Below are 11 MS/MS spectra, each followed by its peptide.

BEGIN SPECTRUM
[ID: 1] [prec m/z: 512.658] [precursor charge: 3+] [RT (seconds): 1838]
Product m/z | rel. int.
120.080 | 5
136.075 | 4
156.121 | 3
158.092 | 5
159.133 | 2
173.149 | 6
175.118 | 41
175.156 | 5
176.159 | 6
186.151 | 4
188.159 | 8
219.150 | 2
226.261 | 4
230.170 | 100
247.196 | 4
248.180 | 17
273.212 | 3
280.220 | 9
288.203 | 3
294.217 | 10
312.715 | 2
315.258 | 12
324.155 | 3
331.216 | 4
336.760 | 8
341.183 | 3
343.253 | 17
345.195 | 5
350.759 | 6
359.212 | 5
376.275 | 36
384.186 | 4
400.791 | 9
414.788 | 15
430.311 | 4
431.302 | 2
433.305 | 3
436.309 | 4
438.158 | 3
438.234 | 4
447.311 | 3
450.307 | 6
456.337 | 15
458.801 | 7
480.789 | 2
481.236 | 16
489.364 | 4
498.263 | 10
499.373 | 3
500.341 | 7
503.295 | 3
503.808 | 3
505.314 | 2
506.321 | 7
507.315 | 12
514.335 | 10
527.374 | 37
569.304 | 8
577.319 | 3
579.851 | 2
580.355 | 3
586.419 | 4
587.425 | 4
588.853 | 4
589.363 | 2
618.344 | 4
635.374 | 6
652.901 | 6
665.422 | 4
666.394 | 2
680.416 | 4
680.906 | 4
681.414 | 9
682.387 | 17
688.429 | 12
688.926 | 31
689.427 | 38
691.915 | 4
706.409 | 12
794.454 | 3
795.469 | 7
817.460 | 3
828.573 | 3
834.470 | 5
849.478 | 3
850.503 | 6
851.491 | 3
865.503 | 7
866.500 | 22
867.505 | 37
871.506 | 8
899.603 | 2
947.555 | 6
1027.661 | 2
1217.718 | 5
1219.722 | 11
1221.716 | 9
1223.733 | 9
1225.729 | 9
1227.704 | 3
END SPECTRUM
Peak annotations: 376.275 (y1 +K(+229.16)) | 587.425 (b1 +(+229.16)-K(+229.16)) | 294.217 (b1++) | 350.759 (b2++ +L) | 828.573 (b3 +Q) | 414.788 (b3++) | 899.603 (b4 +A) | 450.307 (b4++) | 230.170 (whole tag)
Best hit: (+229.16)-K(+229.16)LQAM(+15.99)NK(+229.16) (fairly confident, 85%) / none of these (doubtful, 15%)
Theoretical neutral mass: 1534.9474 Da

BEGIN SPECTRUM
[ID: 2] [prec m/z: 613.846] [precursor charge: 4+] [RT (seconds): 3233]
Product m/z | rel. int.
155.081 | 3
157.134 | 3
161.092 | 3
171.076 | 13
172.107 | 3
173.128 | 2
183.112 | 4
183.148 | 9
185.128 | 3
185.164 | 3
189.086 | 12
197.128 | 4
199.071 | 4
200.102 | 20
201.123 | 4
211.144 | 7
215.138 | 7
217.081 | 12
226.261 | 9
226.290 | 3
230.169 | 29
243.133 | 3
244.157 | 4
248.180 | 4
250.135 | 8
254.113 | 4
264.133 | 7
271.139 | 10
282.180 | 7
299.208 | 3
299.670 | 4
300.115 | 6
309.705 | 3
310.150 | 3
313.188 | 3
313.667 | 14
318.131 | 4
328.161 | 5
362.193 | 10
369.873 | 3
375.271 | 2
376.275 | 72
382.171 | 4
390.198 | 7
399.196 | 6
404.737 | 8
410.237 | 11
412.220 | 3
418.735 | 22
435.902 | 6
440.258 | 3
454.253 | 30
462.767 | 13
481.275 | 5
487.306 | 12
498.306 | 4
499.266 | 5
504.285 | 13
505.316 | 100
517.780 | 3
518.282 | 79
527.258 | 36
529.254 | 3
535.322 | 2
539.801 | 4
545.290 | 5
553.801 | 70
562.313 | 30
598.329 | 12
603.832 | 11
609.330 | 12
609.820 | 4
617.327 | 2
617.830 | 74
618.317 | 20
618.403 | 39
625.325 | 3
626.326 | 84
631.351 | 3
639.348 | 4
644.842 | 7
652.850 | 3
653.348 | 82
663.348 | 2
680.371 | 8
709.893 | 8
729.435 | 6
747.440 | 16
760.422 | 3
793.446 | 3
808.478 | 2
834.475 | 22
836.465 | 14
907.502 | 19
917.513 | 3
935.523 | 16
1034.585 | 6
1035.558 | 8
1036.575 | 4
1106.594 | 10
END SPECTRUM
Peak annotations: 376.275 (y1 +K(+229.16)) | 505.316 (y2 +E) | 618.403 (y3 +L) | 309.705 (y3++) | 747.440 (y4 +E) | 834.475 (y5 +S) | 935.523 (y6 +T) | 1034.585 (y7 +V) | 390.198 (b1 +(+229.16)-C(+57.02)) | 527.258 (b2 +H) | 264.133 (b2++) | 626.326 (b3 +V) | 313.667 (b3++) | 362.193 (b4++ +P) | 836.465 (b5 +L) | 418.735 (b5++) | 907.502 (b6 +A) | 454.253 (b6++) | 1035.558 (b7 +Q) | 518.282 (b7++) | 1106.594 (b8 +A) | 553.801 (b8++) | 617.830 (b9++ +Q) | 653.348 (b10++ +A) | 709.893 (b11++ +L) | 487.306 (y2-H2O) | 244.157 (y2-H2O++) | 729.435 (y4-H2O) | 917.513 (y6-H2O) | 545.290 (b8-NH3++) | 499.266 (a2) | 598.329 (a3) | 157.134 (int. LA-CO) | 161.092 (int. TS-CO) | 171.076 (int. TS-H2O) | 172.107 (int. AQ-CO) | 173.128 (int. VT-CO) | 183.112 (int. VT-H2O) | 183.148 (int. PL-CO) | 185.128 (int. LA) | 189.086 (int. TS) | 197.128 (int. VP) | 199.071 (int. SE-H2O) | 200.102 (int. AQ) | 201.123 (int. VT) | 211.144 (int. PL) | 215.138 (int. EL-CO) | 217.081 (int. SE) | 243.133 (int. EL) | 271.139 (int. AQA) | 282.180 (int. PLA) | 313.188 (int. LAQ) | 318.131 (int. TSE) | 328.161 (int. QAQ) | 399.196 (int. AQAQ) | 410.237 (int. PLAQ) | 481.275 (int. PLAQA) | 609.330 (int. PLAQAQ) | 230.169 (whole tag)
Best hit: (+229.16)-C(+57.02)HVPLAQAQALVTSELEK(+229.16) (confident, 99%)
Theoretical neutral mass: 2451.3561 Da

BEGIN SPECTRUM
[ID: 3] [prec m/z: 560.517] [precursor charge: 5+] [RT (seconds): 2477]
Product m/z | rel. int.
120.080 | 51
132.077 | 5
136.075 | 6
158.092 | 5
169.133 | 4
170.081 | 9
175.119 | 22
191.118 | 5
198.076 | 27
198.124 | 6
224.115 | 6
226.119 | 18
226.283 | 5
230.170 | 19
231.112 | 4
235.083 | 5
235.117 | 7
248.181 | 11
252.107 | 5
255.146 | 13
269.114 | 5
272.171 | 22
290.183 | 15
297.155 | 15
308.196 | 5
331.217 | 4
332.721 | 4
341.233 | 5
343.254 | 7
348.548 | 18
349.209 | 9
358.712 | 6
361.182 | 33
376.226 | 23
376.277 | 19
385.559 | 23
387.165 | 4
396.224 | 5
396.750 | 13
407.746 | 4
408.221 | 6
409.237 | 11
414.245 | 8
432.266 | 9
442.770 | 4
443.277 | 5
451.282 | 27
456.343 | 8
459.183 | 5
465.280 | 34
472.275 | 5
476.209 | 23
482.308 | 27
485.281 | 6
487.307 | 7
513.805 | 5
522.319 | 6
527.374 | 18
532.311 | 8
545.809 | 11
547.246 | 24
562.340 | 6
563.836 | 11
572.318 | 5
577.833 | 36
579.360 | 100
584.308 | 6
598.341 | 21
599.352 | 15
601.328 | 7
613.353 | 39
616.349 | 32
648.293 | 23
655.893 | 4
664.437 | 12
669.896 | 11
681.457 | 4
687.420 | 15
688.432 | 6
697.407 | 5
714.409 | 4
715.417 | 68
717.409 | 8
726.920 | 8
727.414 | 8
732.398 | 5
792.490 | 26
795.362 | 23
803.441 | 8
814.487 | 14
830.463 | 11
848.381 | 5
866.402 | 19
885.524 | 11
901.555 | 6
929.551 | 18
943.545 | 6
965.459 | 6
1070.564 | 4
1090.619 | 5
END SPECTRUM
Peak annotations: 175.119 (y1 +R) | 272.171 (y2 +P) | 482.308 (y4 +PI) | 579.360 (y5 +P) | 290.183 (y5++) | 358.712 (y6++ +H) | 830.463 (y7 +N) | 943.545 (y8 +L) | 472.275 (y8++) | 1090.619 (y9 +F) | 545.809 (y9++) | 343.254 (b1 +(+229.16)-L) | 456.343 (b2 +L) | 527.374 (b3 +A) | 664.437 (b4 +H) | 332.721 (b4++) | 792.490 (b5 +Q) | 396.750 (b5++) | 929.551 (b6 +H) | 465.280 (b6++) | 513.805 (b7++ +P) | 577.833 (b8++ +Q) | 385.559 (b8+++) | 613.353 (b9++ +A) | 409.237 (b9+++) | 669.896 (b10++ +I) | 726.920 (b11++ +N) | 158.092 (y1-NH3) | 255.146 (y2-NH3) | 562.340 (y5-NH3) | 601.328 (y10-NH3++) | 901.555 (a6) | 198.124 (int. PQ-CO) | 224.115 (int. NH-CO) | 226.119 (int. PQ) | 235.117 (int. HP) | 252.107 (int. NH) | 297.155 (int. PQA) | 308.196 (int. PPI) | 120.080 (immonium F) | 230.170 (whole tag)
Best hit: (+229.16)-LLAHQHPQAINQQFLNHPPIPR (confident, 99%)
Theoretical neutral mass: 2797.5455 Da

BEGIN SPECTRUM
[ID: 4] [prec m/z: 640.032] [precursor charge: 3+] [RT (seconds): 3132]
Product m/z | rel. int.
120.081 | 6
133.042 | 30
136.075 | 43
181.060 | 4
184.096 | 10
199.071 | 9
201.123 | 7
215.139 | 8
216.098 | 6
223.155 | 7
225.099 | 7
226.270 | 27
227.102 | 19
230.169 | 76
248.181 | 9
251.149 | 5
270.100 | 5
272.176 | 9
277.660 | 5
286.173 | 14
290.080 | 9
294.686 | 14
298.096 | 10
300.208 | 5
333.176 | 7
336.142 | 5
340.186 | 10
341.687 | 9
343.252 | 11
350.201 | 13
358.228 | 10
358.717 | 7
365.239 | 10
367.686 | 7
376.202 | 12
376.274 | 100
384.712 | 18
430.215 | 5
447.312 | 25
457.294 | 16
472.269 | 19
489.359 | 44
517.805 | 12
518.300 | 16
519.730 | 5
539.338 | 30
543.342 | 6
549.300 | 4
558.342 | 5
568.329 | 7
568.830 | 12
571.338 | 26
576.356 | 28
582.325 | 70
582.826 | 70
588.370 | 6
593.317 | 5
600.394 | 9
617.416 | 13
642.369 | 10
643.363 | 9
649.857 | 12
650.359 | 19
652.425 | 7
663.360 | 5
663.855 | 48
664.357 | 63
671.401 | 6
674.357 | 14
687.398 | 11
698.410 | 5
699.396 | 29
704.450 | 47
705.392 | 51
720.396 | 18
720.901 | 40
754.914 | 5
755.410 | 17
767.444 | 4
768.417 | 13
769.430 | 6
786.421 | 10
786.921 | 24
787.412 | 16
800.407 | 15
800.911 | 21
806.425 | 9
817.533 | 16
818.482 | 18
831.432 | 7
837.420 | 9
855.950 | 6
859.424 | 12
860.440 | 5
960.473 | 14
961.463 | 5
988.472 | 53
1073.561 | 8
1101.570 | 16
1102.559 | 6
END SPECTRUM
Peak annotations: 376.274 (y1 +K(+229.16)) | 489.359 (y2 +L) | 617.416 (y3 +Q) | 704.450 (y4 +S) | 817.533 (y5 +L) | 343.252 (b1 +(+229.16)-L) | 457.294 (b2 +N) | 571.338 (b3 +N) | 699.396 (b4 +Q) | 859.424 (b5 +C(+57.02)) | 988.472 (b6 +E) | 600.394 (y3-NH3) | 543.342 (a3) | 671.401 (a4) | 831.432 (a5) | 960.473 (a6) | 133.042 (immonium C(cam)) | 230.169 (whole tag)
Best hit: (+229.16)-LNNQC(+57.02)ELLSQLK(+229.16) (confident, 99%)
Theoretical neutral mass: 1917.0759 Da

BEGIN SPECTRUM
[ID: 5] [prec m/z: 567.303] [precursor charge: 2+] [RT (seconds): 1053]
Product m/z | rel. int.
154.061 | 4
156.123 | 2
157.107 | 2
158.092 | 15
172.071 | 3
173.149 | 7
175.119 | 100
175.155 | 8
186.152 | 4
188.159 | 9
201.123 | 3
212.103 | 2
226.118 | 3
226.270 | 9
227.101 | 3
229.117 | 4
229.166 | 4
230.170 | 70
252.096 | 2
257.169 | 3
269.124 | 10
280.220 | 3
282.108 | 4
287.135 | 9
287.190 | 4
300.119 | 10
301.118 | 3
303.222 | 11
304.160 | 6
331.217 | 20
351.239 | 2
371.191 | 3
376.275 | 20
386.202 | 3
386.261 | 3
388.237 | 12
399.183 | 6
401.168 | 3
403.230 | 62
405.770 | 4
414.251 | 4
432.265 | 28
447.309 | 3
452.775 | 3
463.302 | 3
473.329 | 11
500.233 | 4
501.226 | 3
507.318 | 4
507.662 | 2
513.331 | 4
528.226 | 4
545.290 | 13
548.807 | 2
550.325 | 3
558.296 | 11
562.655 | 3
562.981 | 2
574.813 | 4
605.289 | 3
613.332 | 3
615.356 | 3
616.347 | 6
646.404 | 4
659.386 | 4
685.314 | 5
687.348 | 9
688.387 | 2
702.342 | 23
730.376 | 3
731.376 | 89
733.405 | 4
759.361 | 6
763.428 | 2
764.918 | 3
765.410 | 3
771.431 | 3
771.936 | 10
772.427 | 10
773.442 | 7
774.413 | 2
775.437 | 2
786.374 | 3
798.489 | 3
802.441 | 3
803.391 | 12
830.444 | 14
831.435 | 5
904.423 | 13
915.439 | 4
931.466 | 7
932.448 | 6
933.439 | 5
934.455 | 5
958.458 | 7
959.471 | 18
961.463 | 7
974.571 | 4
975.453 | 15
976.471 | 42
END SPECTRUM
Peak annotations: 175.119 (y1 +R) | 304.160 (y2 +E) | 403.230 (y3 +V) | 605.289 (y5 +SD) | 702.342 (y6 +P) | 803.391 (y7 +T) | 331.217 (b1 +(+229.16)-T) | 432.265 (b2 +T) | 616.347 (b4 +PS) | 731.376 (b5 +D) | 830.444 (b6 +V) | 157.107 (y1-H2O) | 158.092 (y1-NH3) | 287.135 (y2-NH3) | 386.202 (y3-NH3) | 501.226 (y4-NH3) | 685.314 (y6-NH3) | 414.251 (b2-H2O) | 303.222 (a1) | 558.296 (precursor-H2O++) | 201.123 (int. VE-CO) | 229.117 (int. VE) | 282.108 (int. PSD-H2O) | 300.119 (int. PSD) | 401.168 (int. TPSD) | 528.226 (int. PSDVE) | 230.170 (whole tag)
Best hit: (+229.16)-TTPSDVER (confident, 99%)
Theoretical neutral mass: 1132.5927 Da

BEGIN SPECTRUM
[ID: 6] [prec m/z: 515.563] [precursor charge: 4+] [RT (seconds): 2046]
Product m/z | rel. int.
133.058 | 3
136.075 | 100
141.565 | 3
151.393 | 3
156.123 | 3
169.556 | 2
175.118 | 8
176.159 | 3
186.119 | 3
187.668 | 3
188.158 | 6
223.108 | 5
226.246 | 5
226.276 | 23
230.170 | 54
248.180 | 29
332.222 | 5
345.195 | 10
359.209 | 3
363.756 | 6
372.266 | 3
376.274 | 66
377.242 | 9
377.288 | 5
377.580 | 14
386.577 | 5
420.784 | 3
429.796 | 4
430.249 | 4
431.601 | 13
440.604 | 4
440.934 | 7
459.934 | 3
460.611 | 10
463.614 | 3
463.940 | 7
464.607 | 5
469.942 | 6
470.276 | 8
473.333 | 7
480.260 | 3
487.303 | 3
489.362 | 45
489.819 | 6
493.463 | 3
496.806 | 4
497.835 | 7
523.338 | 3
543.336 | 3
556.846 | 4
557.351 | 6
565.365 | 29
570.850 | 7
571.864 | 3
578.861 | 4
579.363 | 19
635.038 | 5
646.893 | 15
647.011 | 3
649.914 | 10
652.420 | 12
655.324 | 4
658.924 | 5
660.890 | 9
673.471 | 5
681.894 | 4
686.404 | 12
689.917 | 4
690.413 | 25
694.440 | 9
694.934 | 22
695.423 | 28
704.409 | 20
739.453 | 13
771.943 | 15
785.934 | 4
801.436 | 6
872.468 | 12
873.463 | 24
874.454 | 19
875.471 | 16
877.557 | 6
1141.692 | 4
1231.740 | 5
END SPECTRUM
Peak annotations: 376.274 (y1 +K(+229.16)) | 489.362 (y2 +L) | 652.420 (y3 +Y) | 739.453 (y4 +S) | 372.266 (b2++ +(+229.16)-K(+229.16)R) | 497.835 (b5++ +PPG) | 332.222 (b5+++) | 579.363 (b6++ +Y) | 386.577 (b6+++) | 660.890 (b7++ +Y) | 440.934 (b7+++) | 704.409 (b8++ +S) | 469.942 (b8+++) | 785.934 (b9++ +Y) | 363.756 (b2-NH3++) | 570.850 (b6-NH3++) | 136.075 (immonium Y) | 230.170 (whole tag) | 470.276 (b8+++ isotope)
Best hit: (+229.16)-K(+229.16)RPPGYYSYLK(+229.16) (confident, 99%)
Theoretical neutral mass: 2058.2235 Da

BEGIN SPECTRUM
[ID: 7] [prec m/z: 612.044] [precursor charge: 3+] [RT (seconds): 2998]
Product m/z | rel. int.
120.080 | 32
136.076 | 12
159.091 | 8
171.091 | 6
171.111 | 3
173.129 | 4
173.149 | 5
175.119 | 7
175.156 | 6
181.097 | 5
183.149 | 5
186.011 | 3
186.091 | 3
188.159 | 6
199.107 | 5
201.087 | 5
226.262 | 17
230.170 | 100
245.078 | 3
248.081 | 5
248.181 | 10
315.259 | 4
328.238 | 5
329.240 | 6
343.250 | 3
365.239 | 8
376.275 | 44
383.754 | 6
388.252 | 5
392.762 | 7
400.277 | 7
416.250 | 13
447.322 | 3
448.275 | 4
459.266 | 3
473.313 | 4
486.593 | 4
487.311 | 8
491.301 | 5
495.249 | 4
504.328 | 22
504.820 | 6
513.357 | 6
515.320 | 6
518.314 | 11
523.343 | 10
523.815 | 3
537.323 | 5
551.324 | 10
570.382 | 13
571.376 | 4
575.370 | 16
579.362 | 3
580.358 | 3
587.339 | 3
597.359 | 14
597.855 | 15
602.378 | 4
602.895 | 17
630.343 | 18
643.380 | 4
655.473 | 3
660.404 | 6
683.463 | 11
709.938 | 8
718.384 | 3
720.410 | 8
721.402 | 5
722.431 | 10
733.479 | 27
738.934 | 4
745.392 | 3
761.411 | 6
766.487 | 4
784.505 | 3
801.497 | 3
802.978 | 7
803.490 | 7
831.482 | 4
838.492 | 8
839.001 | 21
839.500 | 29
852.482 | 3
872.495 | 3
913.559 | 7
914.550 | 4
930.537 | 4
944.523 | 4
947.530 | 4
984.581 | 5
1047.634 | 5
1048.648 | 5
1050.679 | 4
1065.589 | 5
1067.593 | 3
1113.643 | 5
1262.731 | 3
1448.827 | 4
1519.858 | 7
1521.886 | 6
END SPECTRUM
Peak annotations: 376.275 (y1 +K(+229.16)) | 523.343 (y2 +F) | 733.479 (y4 +PL) | 602.895 (y7++ +GGK(+229.16)) | 660.404 (y8++ +D) | 709.938 (y9++ +V) | 416.250 (b1 +(+229.16)-W) | 515.320 (b2 +V) | 630.343 (b3 +D) | 551.324 (b6++ +GGK(+229.16)) | 388.252 (a1) | 120.080 (immonium F) | 159.091 (immonium W) | 230.170 (whole tag)
Best hit: (+229.16)-WVDGGK(+229.16)PLFK(+229.16) (confident, 99%)
Theoretical neutral mass: 1833.1121 Da

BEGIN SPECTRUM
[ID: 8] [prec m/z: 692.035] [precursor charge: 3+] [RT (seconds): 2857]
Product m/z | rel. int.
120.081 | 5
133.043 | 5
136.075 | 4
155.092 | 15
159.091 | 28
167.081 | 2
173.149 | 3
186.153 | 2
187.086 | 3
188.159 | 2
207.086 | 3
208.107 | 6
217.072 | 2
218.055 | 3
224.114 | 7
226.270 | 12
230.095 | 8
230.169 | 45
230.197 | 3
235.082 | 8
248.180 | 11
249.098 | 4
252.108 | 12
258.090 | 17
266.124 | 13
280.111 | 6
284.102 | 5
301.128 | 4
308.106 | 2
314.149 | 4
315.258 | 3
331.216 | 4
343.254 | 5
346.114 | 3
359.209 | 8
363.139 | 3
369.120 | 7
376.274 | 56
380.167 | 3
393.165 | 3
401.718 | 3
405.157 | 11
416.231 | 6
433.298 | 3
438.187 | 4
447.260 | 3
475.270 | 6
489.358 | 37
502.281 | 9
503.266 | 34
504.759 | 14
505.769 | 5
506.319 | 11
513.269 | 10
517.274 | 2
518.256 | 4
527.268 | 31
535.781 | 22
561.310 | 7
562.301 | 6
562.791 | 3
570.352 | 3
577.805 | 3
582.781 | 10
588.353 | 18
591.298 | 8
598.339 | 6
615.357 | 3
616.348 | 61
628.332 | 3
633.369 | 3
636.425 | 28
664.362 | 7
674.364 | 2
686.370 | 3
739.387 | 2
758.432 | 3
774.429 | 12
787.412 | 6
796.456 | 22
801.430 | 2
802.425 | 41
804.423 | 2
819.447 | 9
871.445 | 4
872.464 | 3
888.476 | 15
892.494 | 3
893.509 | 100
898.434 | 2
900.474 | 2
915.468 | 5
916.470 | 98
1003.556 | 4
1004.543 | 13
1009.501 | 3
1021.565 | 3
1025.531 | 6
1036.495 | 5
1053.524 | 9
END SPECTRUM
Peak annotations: 376.274 (y1 +K(+229.16)) | 489.358 (y2 +L) | 636.425 (y3 +F) | 796.456 (y4 +C(+57.02)) | 893.509 (y5 +P) | 447.260 (y5++) | 1021.565 (y6 +Q) | 359.209 (b1 +(+229.16)-E) | 416.231 (b2 +G) | 503.266 (b3 +S) | 616.348 (b4 +I) | 802.425 (b5 +W) | 916.470 (b6 +N) | 1053.524 (b7 +H) | 527.268 (b7++) | 591.298 (b8++ +Q) | 1004.543 (y6-NH3) | 598.339 (b4-H2O) | 1036.495 (b7-NH3) | 518.256 (b7-H2O++) | 582.781 (b8-NH3++) | 331.216 (a1) | 475.270 (a3) | 588.353 (a4) | 774.429 (a5) | 888.476 (a6) | 1025.531 (a7) | 224.114 (int. NH-CO) | 230.095 (int. PC(+57.02)-CO) | 252.108 (int. NH) | 258.090 (int. PC(+57.02)) | 266.124 (int. HQ) | 280.111 (int. C(+57.02)F-CO) | 301.128 (int. WN) | 308.106 (int. C(+57.02)F) | 380.167 (int. NHQ) | 405.157 (int. PC(+57.02)F) | 438.187 (int. WNH) | 120.081 (immonium F) | 133.043 (immonium C(cam)) | 159.091 (immonium W) | 230.169 (whole tag)
Best hit: (+229.16)-EGSIWNHQPC(+57.02)FLK(+229.16) (confident, 99%)
Theoretical neutral mass: 2073.0872 Da

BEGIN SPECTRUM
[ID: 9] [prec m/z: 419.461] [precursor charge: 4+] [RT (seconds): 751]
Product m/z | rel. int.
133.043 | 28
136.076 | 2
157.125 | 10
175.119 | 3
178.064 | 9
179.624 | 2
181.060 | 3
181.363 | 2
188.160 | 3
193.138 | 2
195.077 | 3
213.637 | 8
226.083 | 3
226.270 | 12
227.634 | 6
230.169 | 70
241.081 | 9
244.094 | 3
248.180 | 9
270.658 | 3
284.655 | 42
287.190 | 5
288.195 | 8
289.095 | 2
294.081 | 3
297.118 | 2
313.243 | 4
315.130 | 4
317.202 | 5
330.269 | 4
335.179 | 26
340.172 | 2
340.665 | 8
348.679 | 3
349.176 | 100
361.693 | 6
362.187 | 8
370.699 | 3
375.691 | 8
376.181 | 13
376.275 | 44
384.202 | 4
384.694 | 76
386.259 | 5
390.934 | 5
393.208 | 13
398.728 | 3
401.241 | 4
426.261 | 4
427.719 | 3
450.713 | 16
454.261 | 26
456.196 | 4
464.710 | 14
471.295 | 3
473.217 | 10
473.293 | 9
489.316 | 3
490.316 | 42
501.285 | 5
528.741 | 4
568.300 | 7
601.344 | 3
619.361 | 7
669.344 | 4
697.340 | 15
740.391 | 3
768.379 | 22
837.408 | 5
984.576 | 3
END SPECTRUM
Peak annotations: 376.275 (y1 +K(+229.16)) | 490.316 (y2 +N) | 619.361 (y3 +E) | 317.202 (b1 +(+229.16)-S) | 454.261 (b2 +H) | 227.634 (b2++) | 568.300 (b3 +N) | 284.655 (b3++) | 697.340 (b4 +E) | 349.176 (b4++) | 768.379 (b5 +A) | 384.694 (b5++) | 464.710 (b6++ +C(+57.02)) | 528.741 (b7++ +Q) | 473.293 (y2-NH3) | 601.344 (y3-H2O) | 340.172 (b4-H2O++) | 340.665 (b4-NH3++) | 375.691 (b5-H2O++) | 376.181 (b5-NH3++) | 456.196 (b6-NH3++) | 426.261 (a2) | 740.391 (a5) | 226.083 (int. NE-H2O) | 244.094 (int. NE) | 289.095 (int. C(+57.02)Q) | 297.118 (int. NEA-H2O) | 315.130 (int. NEA) | 133.043 (immonium C(cam)) | 230.169 (whole tag)
Best hit: (+229.16)-SHNEAC(+57.02)QENK(+229.16) (confident, 99%)
Theoretical neutral mass: 1673.8197 Da

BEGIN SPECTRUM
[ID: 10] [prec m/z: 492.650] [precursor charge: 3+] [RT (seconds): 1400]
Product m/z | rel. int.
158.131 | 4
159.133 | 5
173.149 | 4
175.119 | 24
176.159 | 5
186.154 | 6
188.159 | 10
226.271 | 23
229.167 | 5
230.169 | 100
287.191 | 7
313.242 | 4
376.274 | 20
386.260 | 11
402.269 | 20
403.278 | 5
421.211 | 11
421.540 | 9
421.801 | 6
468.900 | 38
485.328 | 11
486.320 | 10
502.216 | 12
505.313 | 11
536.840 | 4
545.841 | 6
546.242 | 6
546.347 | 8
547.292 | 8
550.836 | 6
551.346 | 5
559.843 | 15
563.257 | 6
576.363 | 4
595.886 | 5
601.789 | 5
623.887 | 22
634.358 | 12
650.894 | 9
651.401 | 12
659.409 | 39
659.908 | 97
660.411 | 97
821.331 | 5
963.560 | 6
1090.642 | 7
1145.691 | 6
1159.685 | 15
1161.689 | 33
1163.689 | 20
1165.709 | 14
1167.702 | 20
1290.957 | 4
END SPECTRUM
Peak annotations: 376.274 (y1 +K(+229.16)) | 505.313 (y2 +E) | 634.358 (y3 +E) | 545.841 (y5++ +VK(+229.16)) | 287.191 (b1 +(+229.16)-G) | 386.260 (b2 +V) | 485.328 (b3 +V) | 421.801 (b4++ +K(+229.16)) | 486.320 (b5++ +E) | 550.836 (b6++ +E) | 536.840 (y5-H2O++) | 230.169 (whole tag) | 546.347 (y5++ isotope)
Best hit: (+229.16)-GVVK(+229.16)EEK(+229.16) (fairly confident, 90%)
Theoretical neutral mass: 1474.9328 Da

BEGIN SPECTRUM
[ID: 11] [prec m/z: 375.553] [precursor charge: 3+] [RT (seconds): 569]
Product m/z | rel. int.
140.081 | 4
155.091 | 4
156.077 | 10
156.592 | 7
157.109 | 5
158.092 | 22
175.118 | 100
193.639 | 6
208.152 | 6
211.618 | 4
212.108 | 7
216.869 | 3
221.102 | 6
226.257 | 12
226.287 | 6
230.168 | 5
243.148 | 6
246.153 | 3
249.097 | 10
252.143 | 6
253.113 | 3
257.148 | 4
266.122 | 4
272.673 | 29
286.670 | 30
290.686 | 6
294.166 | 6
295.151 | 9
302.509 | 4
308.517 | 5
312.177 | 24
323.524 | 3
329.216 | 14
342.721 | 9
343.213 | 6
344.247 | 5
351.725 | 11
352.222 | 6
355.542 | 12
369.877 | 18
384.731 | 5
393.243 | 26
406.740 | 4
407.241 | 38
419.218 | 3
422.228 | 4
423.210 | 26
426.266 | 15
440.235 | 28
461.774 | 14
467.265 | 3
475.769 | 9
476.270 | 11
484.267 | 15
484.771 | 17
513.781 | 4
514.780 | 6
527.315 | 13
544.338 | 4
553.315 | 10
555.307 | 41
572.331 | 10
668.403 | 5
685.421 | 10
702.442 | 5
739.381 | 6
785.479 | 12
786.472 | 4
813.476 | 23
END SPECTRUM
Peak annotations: 175.118 (y1 +R) | 312.177 (y2 +H) | 156.592 (y2++) | 440.235 (y3 +Q) | 553.315 (y4 +I) | 739.381 (y6 +GE) | 193.639 (b1++ +(+229.16)-R) | 572.331 (b3 +GE) | 286.670 (b3++) | 685.421 (b4 +I) | 343.213 (b4++) | 813.476 (b5 +Q) | 407.241 (b5++) | 475.769 (b6++ +H) | 157.109 (y1-H2O) | 158.092 (y1-NH3) | 294.166 (y2-H2O) | 295.151 (y2-NH3) | 422.228 (y3-H2O) | 423.210 (y3-NH3) | 212.108 (y3-NH3++) | 426.266 (b2-NH3) | 555.307 (b3-NH3) | 544.338 (a3) | 785.479 (a5) | 369.877 (precursor-NH3+++) | 266.122 (int. QH) | 230.168 (whole tag)
Best hit: (+229.16)-RGEIQHR (confident, 99%)
Theoretical neutral mass: 1123.6413 Da

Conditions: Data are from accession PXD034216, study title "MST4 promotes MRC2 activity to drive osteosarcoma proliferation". Taxonomy: Homo sapiens. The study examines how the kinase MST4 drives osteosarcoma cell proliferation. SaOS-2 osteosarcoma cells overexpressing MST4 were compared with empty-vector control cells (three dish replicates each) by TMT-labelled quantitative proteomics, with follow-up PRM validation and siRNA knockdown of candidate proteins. Sample conditions: strain: SaOS-2; material: osteosarcoma cells; tmt mix: MST4 overexpression and empty vector control, three replicates each. Protein cleavage by trypsin. The mass spectrometer used was Orbitrap Fusion, with HCD as the fragmentation method.